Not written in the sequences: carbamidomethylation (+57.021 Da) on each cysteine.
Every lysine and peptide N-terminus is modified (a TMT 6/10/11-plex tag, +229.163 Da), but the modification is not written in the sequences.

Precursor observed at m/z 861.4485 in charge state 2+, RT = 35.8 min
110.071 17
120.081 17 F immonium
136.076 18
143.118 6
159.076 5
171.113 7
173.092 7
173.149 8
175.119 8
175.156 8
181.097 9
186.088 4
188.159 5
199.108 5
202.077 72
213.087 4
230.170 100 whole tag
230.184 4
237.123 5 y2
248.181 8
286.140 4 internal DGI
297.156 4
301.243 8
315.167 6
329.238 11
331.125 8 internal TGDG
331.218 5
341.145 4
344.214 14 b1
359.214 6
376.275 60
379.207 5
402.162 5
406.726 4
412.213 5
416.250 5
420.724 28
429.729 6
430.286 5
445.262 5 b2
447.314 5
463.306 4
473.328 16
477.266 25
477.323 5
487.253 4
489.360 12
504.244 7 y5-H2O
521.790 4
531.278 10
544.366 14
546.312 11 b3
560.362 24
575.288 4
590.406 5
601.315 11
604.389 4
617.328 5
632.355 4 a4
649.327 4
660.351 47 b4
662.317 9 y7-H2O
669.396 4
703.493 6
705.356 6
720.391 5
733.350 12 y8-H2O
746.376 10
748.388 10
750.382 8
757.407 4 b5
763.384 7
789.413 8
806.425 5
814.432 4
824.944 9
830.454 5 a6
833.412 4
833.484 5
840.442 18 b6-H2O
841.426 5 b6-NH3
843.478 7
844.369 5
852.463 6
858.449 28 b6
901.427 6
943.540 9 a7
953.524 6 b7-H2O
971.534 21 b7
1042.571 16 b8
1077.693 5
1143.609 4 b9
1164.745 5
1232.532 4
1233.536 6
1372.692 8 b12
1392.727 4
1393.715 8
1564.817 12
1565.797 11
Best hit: NTTNPTIATGDGIAF (confidence 99%)
Modifications: only the fixed ones
Elemental formula: C72[13C]4H121N18[15N]O26
Error: -0.6 ppm
Explained intensity: 35%
Bond coverage: 11 of 14
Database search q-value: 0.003
Specificity: one end was not made by the enzyme

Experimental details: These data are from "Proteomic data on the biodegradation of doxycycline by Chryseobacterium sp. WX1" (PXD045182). Organism(s): Chryseobacterium sp. P567. Sample details: strain: WX1; material: cells; time: 24 h; medium: doxycycline degradation medium. The protease used was trypsin. Tandem mass spectra were obtained on Orbitrap Exploris 480 by means of HCD fragmentation.